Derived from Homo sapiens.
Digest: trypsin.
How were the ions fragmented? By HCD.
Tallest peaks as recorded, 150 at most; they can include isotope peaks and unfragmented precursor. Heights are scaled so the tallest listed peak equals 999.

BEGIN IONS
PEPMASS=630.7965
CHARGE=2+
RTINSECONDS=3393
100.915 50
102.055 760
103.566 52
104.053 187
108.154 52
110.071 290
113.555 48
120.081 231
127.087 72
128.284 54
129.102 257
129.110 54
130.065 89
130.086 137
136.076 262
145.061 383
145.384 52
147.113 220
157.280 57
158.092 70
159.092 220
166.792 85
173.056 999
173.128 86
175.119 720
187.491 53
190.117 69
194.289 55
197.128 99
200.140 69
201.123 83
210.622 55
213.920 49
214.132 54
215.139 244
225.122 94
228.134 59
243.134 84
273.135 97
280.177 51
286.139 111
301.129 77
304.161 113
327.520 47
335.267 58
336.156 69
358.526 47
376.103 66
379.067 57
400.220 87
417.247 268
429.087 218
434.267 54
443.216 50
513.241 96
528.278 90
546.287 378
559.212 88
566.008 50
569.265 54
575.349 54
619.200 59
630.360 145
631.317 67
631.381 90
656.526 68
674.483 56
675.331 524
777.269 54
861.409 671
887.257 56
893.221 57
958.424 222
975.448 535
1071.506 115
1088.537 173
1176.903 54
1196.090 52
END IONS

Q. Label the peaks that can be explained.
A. 175.12 [y1]; 304.16 [y2]; 417.25 [y3]; 546.29 [y4]; 675.33 [y5]; 861.41 [y6]; 975.45 [y7]; 1088.54 [y8]; 173.06 [b1]; 286.14 [b2]; 158.09 [y1-NH3]; 400.22 [y3-NH3]; 528.28 [y4-H2O]; 958.42 [y7-NH3]; 1071.51 [y8-NH3]; 145.06 [a1]; 200.14 [IN-CO internal]; 215.14 [EL-CO internal]; 225.12 [EL-H2O internal]; 228.13 [IN internal]; 243.13 [EL internal]; 273.14 [NW-CO internal]; 301.13 [NW internal]; 559.21 [NWEE internal]; 102.06 [E immonium]; 159.09 [W immonium]

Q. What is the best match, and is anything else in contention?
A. (+43.01)-EINWEELER
Est. probability: 99%